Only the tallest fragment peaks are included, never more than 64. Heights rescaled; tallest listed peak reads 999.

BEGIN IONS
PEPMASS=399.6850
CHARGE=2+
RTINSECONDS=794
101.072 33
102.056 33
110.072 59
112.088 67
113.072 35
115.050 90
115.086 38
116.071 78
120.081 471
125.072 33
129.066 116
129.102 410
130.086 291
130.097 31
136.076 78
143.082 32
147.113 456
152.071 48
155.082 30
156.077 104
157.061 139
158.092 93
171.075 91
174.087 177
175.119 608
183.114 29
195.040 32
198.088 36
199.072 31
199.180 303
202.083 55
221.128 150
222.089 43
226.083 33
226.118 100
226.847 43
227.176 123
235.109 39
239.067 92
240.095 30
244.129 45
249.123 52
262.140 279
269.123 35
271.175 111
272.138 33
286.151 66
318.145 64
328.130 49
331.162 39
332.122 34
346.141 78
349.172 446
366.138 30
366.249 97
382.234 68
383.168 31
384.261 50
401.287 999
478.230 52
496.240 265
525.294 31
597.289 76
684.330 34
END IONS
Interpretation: NSTFSDK (99%)
Mods: none
Formula: C33H51N9O14
Calculated monoisotopic mass: 797.3555 Da
Precursor mass error: -0.1 ppm
Share of listed intensity explained: 39%
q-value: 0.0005
Protein: transketolase (Tkt, Q9VHN7)
Taxon: Drosophila melanogaster
Measured neutral mass: 797.355 Da
Stretches of unproven order: N1-S2
Annotated peaks:
m/z 120.081: imm. F
m/z 129.102: y1-H2O
m/z 130.086: y1-NH3
m/z 147.113: y1
m/z 174.087: a2
m/z 202.083: b2
m/z 244.129: y2-H2O
m/z 262.140: y2
m/z 331.162: y3-H2O
m/z 349.172: y3
m/z 478.230: y4-H2O
m/z 496.240: y4
m/z 597.289: y5

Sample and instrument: This one is from Drosophila melanogaster. Sample conditions: extract: affinity pull-down. Peptides were generated by digestion with trypsin. The measurements used Q Exactive as the mass spectrometer and HCD for fragmentation.